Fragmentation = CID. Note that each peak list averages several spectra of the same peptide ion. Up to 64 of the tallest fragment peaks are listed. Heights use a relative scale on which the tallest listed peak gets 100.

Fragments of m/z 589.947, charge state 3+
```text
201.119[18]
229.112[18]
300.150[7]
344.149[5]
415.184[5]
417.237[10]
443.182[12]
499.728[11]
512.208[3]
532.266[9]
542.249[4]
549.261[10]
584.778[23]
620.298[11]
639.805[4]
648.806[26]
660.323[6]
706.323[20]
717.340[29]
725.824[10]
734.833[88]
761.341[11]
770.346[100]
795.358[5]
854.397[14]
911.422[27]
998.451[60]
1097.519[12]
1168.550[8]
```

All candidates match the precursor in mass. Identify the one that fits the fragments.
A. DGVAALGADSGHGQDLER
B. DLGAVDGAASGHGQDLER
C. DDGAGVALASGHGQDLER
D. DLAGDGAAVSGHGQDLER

Answer: D, DLAGDGAAVSGHGQDLER.

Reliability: very strong, 99%
Fragment annotation:
ion	m/z
a2	201.119
b2	229.112
b3	300.150
y3	417.237
y9^2+	499.728
y4	532.266
y10^2+	549.261
y11^2+	584.778
y12^2+	620.298
y13-H2O^2+	639.805
y13^2+	648.806
y5	660.323
y14^2+	706.323
y6	717.340
y15-H2O^2+	725.824
y15^2+	734.833
y16-H2O^2+	761.341
b9	770.346
y7	854.397
y8	911.422
y9	998.451
y10	1097.519
y11	1168.550